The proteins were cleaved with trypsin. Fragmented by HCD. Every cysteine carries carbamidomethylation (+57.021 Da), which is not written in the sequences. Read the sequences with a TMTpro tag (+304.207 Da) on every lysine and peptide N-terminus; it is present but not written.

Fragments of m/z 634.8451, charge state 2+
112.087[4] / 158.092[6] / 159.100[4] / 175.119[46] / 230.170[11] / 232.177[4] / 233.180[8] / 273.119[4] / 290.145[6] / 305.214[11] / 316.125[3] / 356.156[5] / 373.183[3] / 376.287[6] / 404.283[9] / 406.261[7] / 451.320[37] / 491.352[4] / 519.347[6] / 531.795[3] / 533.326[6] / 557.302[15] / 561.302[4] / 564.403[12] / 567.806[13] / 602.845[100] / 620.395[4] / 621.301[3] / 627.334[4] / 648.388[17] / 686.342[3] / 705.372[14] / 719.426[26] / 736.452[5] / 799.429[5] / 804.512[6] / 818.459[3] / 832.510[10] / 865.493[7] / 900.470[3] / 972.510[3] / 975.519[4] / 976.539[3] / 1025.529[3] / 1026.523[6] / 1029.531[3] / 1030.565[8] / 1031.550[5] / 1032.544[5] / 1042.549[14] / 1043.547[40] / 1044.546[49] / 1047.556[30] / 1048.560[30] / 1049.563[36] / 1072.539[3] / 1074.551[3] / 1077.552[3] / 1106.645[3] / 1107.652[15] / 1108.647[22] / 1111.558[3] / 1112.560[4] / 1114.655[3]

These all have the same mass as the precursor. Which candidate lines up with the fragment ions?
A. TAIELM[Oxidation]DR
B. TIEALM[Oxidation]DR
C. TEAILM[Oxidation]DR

The answer is B, TIEALM[Oxidation]DR. Matching the b and y ions to the spectrum gives 5 for A, 8 for B and 5 for C.

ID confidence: near certain
Peak annotations: 112.087 imm R-NH3, 158.092 y1-NH3, 175.119 y1, 273.119 y2-NH3, 290.145 y2, 305.214 cleaved tag, 373.183 y3-CH4SO, 406.261 b1, 491.352 a2, 519.347 b2, 557.302 y5-CH4SO, 602.845 p-CH4SO²⁺, 620.395 a3, 621.301 y5, 648.388 b3, 686.342 y6-CH4SO, 719.426 b4, 799.429 y7-CH4SO, 804.512 a5, 832.510 b5